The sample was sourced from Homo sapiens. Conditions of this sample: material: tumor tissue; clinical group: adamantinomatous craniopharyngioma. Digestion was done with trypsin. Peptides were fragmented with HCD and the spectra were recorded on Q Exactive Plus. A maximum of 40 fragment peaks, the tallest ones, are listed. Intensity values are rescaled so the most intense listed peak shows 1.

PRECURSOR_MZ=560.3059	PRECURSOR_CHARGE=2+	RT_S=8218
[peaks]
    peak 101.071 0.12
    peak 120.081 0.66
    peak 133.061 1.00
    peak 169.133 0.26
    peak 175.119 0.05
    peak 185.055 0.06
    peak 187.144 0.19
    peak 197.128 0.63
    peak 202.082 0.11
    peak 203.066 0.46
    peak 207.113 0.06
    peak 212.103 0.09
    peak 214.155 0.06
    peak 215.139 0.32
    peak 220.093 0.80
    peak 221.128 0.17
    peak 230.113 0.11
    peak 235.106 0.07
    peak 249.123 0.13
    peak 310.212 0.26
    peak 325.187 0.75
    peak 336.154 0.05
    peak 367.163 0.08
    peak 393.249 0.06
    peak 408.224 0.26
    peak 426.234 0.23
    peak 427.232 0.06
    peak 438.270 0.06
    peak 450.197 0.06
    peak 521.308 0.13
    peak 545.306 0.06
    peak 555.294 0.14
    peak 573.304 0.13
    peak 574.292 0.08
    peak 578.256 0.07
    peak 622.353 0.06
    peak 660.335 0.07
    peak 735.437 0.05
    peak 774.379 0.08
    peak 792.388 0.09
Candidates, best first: {"ITIPVQTFSN": 0.99}
Modifications: none; Elemental formula: C51H82N12O16; Precursor mass error: +0.1 ppm; Share of listed intensity explained: 84%; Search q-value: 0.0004; Source protein: Glial fibrillary acidic protein (GFAP, P14136); Position in protein: 377-386; Observed mass: 1118.597 Da; Order taken from the database: I1-T2, P4-T7
Fragment matches:
101.07  immonium Q
120.08  immonium F
133.06  y1
187.14  a2
197.13  b2-H2O
202.08  y2-H2O
203.07  y2-NH3
207.11  internal FS-CO
212.10  internal QT-H2O
215.14  b2
220.09  y2
221.13  internal TF-CO
230.11  internal QT
235.11  internal FS
249.12  internal TF
310.21  b3-H2O
325.19  internal PVQ
336.15  internal TFS
367.16  y3
426.23  internal PVQT
438.27  internal IPVQ
450.20  y4-H2O
573.30  internal PVQTF
578.26  y5-H2O
660.34  internal PVQTFS
735.44  b7-H2O
774.38  y7-H2O
792.39  y7